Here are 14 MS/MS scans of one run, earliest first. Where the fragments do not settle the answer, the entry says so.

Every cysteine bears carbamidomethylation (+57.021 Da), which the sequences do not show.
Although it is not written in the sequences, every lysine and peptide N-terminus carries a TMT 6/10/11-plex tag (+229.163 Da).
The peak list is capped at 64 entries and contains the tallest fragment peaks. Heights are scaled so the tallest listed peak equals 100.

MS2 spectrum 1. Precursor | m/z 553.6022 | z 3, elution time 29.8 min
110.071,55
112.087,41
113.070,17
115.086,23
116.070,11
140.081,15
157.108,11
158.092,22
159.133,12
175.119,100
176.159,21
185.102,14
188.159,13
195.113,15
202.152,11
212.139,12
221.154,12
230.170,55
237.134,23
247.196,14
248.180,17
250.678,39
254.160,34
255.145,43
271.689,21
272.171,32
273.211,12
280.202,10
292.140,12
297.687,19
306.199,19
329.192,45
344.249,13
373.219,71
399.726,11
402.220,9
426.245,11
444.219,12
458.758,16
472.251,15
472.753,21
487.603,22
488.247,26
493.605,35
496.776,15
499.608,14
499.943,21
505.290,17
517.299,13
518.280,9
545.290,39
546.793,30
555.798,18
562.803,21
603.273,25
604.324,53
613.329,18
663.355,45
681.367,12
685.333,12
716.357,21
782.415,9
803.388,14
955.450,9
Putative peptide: RRS[+79.9663]M[+15.9949]SIDDTPR
ID confidence: 0.95
Ion assignments: 112.09 = imm R-NH3, 157.11 = y1-H2O, 158.09 = y1-NH3, 175.12 = y1, 230.17 = intact tag, 254.16 = y2-H2O, 255.15 = y2-NH3, 271.69 = b2 2+, 272.17 = y2, 306.20 = b3-H3PO4 2+, 373.22 = y3, 488.25 = y4, 603.27 = y5, 716.36 = y6, 803.39 = y7

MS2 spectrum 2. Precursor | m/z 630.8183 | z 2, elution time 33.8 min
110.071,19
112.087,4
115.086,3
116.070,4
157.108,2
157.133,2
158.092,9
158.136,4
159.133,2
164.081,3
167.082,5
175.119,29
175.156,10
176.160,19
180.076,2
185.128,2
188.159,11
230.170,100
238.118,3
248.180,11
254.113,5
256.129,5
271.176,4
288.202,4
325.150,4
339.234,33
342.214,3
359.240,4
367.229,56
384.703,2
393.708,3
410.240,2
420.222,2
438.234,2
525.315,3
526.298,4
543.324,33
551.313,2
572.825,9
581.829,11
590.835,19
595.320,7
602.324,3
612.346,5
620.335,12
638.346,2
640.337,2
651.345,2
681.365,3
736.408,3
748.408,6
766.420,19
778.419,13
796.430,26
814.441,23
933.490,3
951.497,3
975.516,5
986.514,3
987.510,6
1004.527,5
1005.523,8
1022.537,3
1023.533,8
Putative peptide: HPSS[+79.9663]PSALR
ID confidence: 0.98
Ion assignments: 110.07 = imm H, 112.09 = imm R-NH3, 157.11 = y1-H2O, 157.13 = internal-AL-CO, 158.09 = y1-NH3, 175.12 = y1, 185.13 = internal-AL, 230.17 = intact tag, 238.12 = internal-PSA-H2O, 256.13 = internal-PSA, 271.18 = y2-NH3, 288.20 = y2, 339.23 = a1, 342.21 = y3-NH3, 359.24 = y3, 367.23 = b1, 438.23 = b7-H3PO4 2+, 525.32 = y5-H2O, 526.30 = y5-NH3, 543.32 = y5, 551.31 = b3, 581.83 = precursor-H3PO4 2+, 612.35 = y6-H3PO4, 620.34 = b4-H3PO4, 796.43 = y8-H3PO4

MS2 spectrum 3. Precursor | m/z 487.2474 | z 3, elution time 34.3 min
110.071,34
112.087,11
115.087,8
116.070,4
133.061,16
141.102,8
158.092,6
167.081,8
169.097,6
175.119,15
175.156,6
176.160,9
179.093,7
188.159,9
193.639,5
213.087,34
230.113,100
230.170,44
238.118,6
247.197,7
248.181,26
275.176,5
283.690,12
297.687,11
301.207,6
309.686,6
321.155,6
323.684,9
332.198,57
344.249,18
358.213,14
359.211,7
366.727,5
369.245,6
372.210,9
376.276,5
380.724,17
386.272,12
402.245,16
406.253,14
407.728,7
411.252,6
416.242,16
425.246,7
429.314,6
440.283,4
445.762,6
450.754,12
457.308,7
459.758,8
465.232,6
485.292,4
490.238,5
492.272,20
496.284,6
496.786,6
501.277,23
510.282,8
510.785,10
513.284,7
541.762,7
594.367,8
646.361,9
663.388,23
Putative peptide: RAHS[+79.9663]CYK
ID confidence: 0.80
Could also be: RAHSCY[+79.9663]K (0.10)
Same sequence; the site is what is uncertain.
Ion assignments, assuming the first: 110.07 = imm H, 112.09 = imm R-NH3, 193.64 = b1 2+, 230.17 = intact tag, 297.69 = b3 2+, 332.20 = b4-H3PO4 2+, 376.28 = y1, 386.27 = b1, 429.31 = a2, 440.28 = b2-NH3, 457.31 = b2, 594.37 = b3, 663.39 = b4-H3PO4

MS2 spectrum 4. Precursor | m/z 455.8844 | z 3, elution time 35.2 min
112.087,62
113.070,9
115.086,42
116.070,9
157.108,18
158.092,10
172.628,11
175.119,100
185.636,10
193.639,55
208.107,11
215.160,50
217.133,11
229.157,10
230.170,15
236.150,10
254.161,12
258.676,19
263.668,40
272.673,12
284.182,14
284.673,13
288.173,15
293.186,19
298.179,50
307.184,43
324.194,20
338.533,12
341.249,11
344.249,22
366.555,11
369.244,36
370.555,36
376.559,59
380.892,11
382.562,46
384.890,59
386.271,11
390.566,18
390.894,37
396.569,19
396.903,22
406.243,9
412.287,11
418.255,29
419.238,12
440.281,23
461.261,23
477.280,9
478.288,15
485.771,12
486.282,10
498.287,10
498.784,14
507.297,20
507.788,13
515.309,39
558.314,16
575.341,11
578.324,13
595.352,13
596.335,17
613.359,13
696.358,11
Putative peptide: RAS[+79.9663]S[+79.9663]PFRR
ID confidence: 0.99
Ion assignments: 112.09 = imm R-NH3, 157.11 = y1-H2O, 158.09 = y1-NH3, 175.12 = y1, 193.64 = b1 2+, 229.16 = b2 2+, 230.17 = intact tag, 263.67 = b3-H3PO4 2+, 288.17 = y4 2+, 386.27 = b1, 440.28 = b2-NH3, 461.26 = y3-NH3, 478.29 = y3, 558.31 = y4-NH3, 575.34 = y4

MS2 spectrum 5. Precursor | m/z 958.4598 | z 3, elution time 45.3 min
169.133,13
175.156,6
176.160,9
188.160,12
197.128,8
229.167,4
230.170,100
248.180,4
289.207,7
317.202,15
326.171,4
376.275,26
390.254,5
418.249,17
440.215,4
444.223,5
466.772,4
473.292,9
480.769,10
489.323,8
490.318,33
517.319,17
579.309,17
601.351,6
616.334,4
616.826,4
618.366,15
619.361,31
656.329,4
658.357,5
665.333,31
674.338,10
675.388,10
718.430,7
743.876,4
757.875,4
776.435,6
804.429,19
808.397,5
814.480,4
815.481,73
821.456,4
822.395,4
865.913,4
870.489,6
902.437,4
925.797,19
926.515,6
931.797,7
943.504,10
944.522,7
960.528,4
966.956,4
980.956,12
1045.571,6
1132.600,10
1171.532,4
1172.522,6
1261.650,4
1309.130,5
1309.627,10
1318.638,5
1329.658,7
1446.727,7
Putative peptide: STVTGERQS[+79.9663]GDGQESTEPVENK
ID confidence: 0.99
Ion assignments: 169.13 = internal-PV-CO, 197.13 = internal-PV, 230.17 = intact tag, 289.21 = a1, 317.20 = b1, 326.17 = internal-EPV, 376.28 = y1, 390.25 = a2, 418.25 = b2, 440.22 = internal-PVEN, 444.22 = internal-TGER, 473.29 = y2-NH3, 480.77 = b7 2+, 489.32 = a3, 490.32 = y2, 517.32 = b3, 579.31 = b9-H3PO4 2+, 601.35 = y3-H2O, 618.37 = b4, 619.36 = y3, 665.33 = b11-H3PO4 2+, 675.39 = b5, 718.43 = y4, 757.88 = b13-H3PO4 2+, 776.44 = a6, 804.43 = b6, 815.48 = y5, 822.40 = b14-H3PO4 2+, 865.91 = b15-H3PO4 2+, 925.80 = precursor-H3PO4 3+, 926.52 = y6-H2O, 943.50 = b7-NH3, 944.52 = y6, 960.53 = b7, 980.96 = b17-H3PO4 2+, 1045.57 = y7, 1132.60 = y8, 1261.65 = y9, 1329.66 = b11-H3PO4, 1446.73 = y11

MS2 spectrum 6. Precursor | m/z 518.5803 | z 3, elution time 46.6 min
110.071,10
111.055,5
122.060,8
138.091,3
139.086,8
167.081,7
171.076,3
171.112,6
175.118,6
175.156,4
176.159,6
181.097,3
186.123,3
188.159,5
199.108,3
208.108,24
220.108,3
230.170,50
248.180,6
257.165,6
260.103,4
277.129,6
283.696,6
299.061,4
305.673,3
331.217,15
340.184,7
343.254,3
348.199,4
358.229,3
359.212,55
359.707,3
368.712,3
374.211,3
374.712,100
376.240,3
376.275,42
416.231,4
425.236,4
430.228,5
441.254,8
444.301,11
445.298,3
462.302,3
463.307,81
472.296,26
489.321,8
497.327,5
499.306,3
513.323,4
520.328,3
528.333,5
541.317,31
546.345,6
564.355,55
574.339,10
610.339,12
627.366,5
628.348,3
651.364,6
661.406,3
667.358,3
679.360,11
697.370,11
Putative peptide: EIS[+79.9663]SS[+79.9663]PTSK
ID confidence: 0.70
Could also be: EISS[+79.9663]S[+79.9663]PTSK (0.25)
Same sequence; the site is what is uncertain.
Ion assignments, assuming the first: 171.11 = internal-PT-CO, 181.10 = internal-PT-H2O, 199.11 = internal-PT, 230.17 = intact tag, 331.22 = a1, 359.21 = b1, 376.28 = y1, 444.30 = a2, 445.30 = y2-H2O, 463.31 = y2, 472.30 = b2, 541.32 = b3-H3PO4, 546.35 = y3-H2O, 564.36 = y3, 628.35 = b4-H3PO4, 661.41 = y4

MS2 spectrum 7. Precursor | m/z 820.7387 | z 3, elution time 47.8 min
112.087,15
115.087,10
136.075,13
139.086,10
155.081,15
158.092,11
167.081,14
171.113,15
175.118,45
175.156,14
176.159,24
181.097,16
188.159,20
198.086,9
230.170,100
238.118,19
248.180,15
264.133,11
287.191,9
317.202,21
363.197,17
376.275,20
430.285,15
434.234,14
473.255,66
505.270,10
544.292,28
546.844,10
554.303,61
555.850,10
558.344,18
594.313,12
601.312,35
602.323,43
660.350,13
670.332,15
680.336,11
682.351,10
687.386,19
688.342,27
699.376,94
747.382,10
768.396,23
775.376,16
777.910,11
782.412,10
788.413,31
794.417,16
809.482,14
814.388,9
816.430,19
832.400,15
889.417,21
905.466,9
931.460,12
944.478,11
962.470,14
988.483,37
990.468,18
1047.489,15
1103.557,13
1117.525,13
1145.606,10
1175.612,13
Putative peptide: SLQEEQSRPPTAVSS[+79.9663]PGGPAR
ID confidence: 0.60
Could also be: SLQEEQSRPPTAVS[+79.9663]SPGGPAR (0.15); SLQEEQSRPPT[+79.9663]AVSSPGGPAR (0.15)
Same sequence; the site is what is uncertain.
Ion assignments, assuming the first: 112.09 = imm R-NH3, 158.09 = y1-NH3, 175.12 = y1, 230.17 = intact tag, 317.20 = b1, 430.29 = b2, 554.30 = y6, 558.34 = b3, 594.31 = b8 2+, 687.39 = b4, 768.40 = b12-H2O 2+, 814.39 = y16-NH3 2+, 816.43 = b5, 944.48 = b6, 1175.61 = y13-H3PO4

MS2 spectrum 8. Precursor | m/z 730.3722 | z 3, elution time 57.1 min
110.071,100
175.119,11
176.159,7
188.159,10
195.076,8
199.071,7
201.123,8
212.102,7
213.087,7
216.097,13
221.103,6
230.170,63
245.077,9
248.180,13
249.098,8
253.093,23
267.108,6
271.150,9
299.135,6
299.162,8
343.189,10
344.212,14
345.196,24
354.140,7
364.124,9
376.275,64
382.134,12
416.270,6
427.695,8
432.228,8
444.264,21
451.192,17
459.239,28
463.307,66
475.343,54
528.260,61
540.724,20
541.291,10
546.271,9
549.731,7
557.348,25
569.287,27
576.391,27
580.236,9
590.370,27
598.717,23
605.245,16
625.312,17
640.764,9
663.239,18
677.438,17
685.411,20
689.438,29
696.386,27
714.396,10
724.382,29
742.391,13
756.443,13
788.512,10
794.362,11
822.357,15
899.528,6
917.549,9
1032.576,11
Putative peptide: NDS[+79.9663]PVPTHDEVVDVK
ID confidence: 0.75
Could also be: NDSPVPT[+79.9663]HDEVVDVK (0.15)
Same sequence; the site is what is uncertain.
Ion assignments, assuming the first: 110.07 = imm H, 230.17 = intact tag, 344.21 = b1, 354.14 = internal-THD, 364.12 = internal-S[+79.9663]PV, 376.28 = y1, 382.13 = internal-HDE, 451.19 = internal-PTHD, 459.24 = b2, 475.34 = y2, 528.26 = b3-H3PO4, 580.24 = internal-PTHDE, 590.37 = y3, 625.31 = b4-H3PO4, 689.44 = y4, 724.38 = b5-H3PO4, 788.51 = y5, 794.36 = a5, 822.36 = b5, 917.55 = y6, 1032.58 = y7

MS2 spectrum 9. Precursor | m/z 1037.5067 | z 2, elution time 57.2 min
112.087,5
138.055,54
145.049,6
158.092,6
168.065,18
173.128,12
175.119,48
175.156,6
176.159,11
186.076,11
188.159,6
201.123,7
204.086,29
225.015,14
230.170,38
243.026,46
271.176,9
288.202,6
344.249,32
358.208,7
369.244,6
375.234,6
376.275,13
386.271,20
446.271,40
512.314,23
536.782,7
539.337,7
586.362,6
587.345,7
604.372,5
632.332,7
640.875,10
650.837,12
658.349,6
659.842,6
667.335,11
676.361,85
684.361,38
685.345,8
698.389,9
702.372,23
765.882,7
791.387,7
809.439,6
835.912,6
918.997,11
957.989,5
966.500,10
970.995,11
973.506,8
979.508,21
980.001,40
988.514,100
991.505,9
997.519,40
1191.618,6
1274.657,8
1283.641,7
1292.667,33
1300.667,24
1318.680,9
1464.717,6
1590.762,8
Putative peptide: RGSGDT[+79.9663]SISIDTEASIR
ID confidence: 0.60
Could also be: RGS[+79.9663]GDTSISIDTEASIR (0.30)
Same sequence; the site is what is uncertain.
Ion assignments, assuming the first: 112.09 = imm R-NH3, 158.09 = y1-NH3, 173.13 = internal-SI-CO, 175.12 = y1, 201.12 = internal-SI, 230.17 = intact tag, 271.18 = y2-NH3, 288.20 = y2, 358.21 = y3-NH3, 375.23 = y3, 386.27 = b1, 446.27 = y4, 512.31 = b3-H2O, 536.78 = b9-H3PO4 2+, 587.35 = b4, 650.84 = b11-H3PO4 2+, 658.35 = y6-H2O, 676.36 = y6, 684.36 = b5-H2O, 685.35 = b5-NH3, 702.37 = b5, 765.88 = b13-H3PO4 2+, 791.39 = y7, 988.51 = precursor-H3PO4 2+, 991.51 = y9, 1191.62 = y11, 1274.66 = y12-H3PO4, 1300.67 = b11-H3PO4, 1590.76 = y16-H3PO4

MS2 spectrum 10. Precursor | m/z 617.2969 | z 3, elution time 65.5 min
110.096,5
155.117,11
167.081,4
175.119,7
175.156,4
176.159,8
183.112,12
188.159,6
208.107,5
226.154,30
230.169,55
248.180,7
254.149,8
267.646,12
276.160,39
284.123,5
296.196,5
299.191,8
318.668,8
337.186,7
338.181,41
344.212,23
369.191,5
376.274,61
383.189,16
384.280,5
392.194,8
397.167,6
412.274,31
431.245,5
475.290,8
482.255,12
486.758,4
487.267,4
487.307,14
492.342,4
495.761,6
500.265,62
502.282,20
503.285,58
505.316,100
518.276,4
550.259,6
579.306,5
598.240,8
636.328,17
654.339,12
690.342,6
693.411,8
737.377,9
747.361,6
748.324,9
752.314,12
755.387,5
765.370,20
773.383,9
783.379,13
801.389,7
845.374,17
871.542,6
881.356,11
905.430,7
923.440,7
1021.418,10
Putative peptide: NSS[+79.9663]PGEAS[+79.9663]LLEK
ID confidence: 0.98
Ion assignments: 230.17 = intact tag, 284.12 = internal-PGE, 344.21 = b1, 376.27 = y1, 431.25 = b2, 487.31 = y2-H2O, 500.27 = b3-H3PO4, 505.32 = y2, 598.24 = b3, 654.34 = b5-H3PO4, 752.31 = b5, 783.38 = b6-H3PO4, 871.54 = y6-H3PO4, 881.36 = b6, 1021.42 = b8-H3PO4

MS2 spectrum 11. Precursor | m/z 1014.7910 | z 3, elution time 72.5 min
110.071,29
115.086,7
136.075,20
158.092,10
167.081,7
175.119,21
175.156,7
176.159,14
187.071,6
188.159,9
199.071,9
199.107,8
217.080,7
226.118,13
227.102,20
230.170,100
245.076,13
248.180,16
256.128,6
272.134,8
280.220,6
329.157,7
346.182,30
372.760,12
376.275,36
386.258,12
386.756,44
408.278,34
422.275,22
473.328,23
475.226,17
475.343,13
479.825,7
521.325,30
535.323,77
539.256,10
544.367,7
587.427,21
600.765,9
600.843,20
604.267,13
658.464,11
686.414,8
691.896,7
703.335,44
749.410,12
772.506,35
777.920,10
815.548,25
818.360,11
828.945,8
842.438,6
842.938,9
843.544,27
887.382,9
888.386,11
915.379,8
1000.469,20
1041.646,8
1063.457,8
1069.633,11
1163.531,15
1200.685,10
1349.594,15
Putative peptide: KANAPEMLS[+79.9663]DGEYIS[+79.9663]DVEEGNR
ID confidence: 0.99
Ion assignments: 136.08 = imm Y, 158.09 = y1-NH3, 175.12 = y1, 187.07 = internal-GE, 199.11 = internal-PE-CO, 227.10 = internal-PE, 230.17 = intact tag, 272.13 = y2-NH3, 329.16 = y3-NH3, 346.18 = y3, 386.76 = b3 2+, 422.28 = b4 2+, 475.23 = y4, 535.32 = b6 2+, 587.43 = b1, 600.84 = b7 2+, 604.27 = y5, 658.46 = b2, 691.90 = b9-H3PO4 2+, 703.34 = y6, 749.41 = b10-H3PO4 2+, 772.51 = b3, 777.92 = b11-H3PO4 2+, 815.55 = a4, 818.36 = y7, 842.44 = b12-H3PO4 2+, 842.94 = b12-H3PO4 2+ iso1, 843.54 = b4, 887.38 = y8-H3PO4, 1000.47 = y9-H3PO4, 1041.65 = a6, 1069.63 = b6, 1163.53 = y10-H3PO4, 1200.69 = b7, 1349.59 = y12-H3PO4

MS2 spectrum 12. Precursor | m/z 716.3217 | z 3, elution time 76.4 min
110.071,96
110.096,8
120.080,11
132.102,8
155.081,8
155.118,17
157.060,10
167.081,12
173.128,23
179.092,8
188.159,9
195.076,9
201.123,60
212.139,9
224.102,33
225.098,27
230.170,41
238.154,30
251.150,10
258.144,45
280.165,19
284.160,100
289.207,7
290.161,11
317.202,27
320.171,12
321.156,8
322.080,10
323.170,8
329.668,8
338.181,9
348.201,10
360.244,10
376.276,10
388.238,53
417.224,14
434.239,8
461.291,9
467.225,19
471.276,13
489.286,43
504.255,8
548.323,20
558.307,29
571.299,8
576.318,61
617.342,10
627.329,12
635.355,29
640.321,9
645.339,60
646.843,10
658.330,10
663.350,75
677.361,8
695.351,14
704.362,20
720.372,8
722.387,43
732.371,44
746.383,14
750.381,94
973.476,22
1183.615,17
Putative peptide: SATSSSPGS[+79.9663]PLHSLETS[+79.9663]L
ID confidence: 0.75
Could also be: SATSSSPGS[+79.9663]PLHSLET[+79.9663]SL (0.10); SATSSSPGS[+79.9663]PLHS[+79.9663]LETSL (0.05)
Same sequence; the site is what is uncertain.
Ion assignments, assuming the first: 110.07 = imm H, 132.10 = y1, 155.08 = internal-PG, 201.12 = y2-H3PO4, 225.10 = internal-HS, 230.17 = intact tag, 251.15 = internal-LH, 289.21 = a1, 317.20 = b1, 320.17 = internal-LHS-H2O, 322.08 = internal-PGS[+79.9663], 338.18 = internal-LHS, 348.20 = internal-PLH, 360.24 = a2, 388.24 = b2, 461.29 = a3, 467.23 = internal-HSLE, 471.28 = b3-H2O, 489.29 = b3, 548.32 = a4, 558.31 = b4-H2O, 576.32 = b4, 635.36 = a5, 645.34 = b5-H2O, 663.35 = b5, 677.36 = internal-PLHSLE, 704.36 = b13-H3PO4 2+, 722.39 = a6, 732.37 = b6-H2O, 750.38 = b6, 973.48 = b9-H3PO4, 1183.62 = b11-H3PO4

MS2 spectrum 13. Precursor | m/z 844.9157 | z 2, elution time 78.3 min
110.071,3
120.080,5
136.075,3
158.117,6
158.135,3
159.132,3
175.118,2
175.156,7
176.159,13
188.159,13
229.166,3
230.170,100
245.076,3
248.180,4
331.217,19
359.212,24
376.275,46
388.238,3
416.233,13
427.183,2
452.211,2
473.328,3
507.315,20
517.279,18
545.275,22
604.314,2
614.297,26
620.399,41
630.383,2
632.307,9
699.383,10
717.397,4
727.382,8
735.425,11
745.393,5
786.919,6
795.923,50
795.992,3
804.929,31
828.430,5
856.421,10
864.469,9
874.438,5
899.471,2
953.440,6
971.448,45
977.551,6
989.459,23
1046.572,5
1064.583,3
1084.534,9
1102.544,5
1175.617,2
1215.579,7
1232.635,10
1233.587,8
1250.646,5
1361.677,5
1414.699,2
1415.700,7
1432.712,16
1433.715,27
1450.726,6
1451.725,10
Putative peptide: EGES[+79.9663]LEDLMK
ID confidence: 0.99
Ion assignments: 230.17 = intact tag, 245.08 = internal-ED, 331.22 = a1, 359.21 = b1, 376.28 = y1, 388.24 = a2, 416.23 = b2, 507.32 = y2, 517.28 = a3, 545.28 = b3, 614.30 = b4-H3PO4, 620.40 = y3, 727.38 = b5-H3PO4, 735.43 = y4, 795.92 = precursor-H3PO4 2+, 856.42 = b6-H3PO4, 864.47 = y5, 971.45 = b7-H3PO4, 977.55 = y6, 1046.57 = y7-H3PO4, 1084.53 = b8-H3PO4, 1175.62 = y8-H3PO4, 1215.58 = b9-H3PO4, 1232.64 = y9-H3PO4

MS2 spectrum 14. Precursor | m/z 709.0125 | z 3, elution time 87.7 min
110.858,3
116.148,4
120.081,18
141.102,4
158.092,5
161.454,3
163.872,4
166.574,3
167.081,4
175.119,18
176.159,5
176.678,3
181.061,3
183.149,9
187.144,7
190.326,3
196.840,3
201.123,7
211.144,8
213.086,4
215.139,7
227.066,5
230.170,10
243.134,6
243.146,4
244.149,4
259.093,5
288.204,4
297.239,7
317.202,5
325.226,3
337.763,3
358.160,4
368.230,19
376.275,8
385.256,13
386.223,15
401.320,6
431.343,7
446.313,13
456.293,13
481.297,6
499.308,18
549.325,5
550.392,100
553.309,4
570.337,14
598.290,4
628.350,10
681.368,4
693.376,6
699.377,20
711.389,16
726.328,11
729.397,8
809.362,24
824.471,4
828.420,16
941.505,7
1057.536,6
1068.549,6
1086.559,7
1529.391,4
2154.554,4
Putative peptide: SS[+79.9663]LETLEDIEENAPLR
ID confidence: 0.98
Ion assignments: 158.09 = y1-NH3, 175.12 = y1, 183.15 = internal-PL-CO, 187.14 = internal-TL-CO, 211.14 = internal-PL, 215.14 = internal-TL, 230.17 = intact tag, 243.13 = internal-LE, 259.09 = internal-EE, 288.20 = y2, 317.20 = b1, 358.16 = internal-LED, 368.23 = y3-NH3, 385.26 = y3, 386.22 = b2-H3PO4, 456.29 = y4, 499.31 = b3-H3PO4, 553.31 = y5-NH3, 570.34 = y5, 628.35 = b4-H3PO4, 681.37 = y6-H2O, 699.38 = y6, 726.33 = b4, 729.40 = b5-H3PO4, 809.36 = b5-H2O, 828.42 = y7, 941.51 = y8, 1086.56 = b8-H3PO4

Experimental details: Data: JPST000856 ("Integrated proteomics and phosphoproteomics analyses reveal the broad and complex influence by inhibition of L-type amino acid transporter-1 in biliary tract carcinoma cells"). The sample comes from Homo sapiens. The sample: strain: KKU-213; material: biliary tract cancer cells; extract: IMAC phosphopeptide enrichment. Enzyme: trypsin. Mass spectrometer: Q Exactive.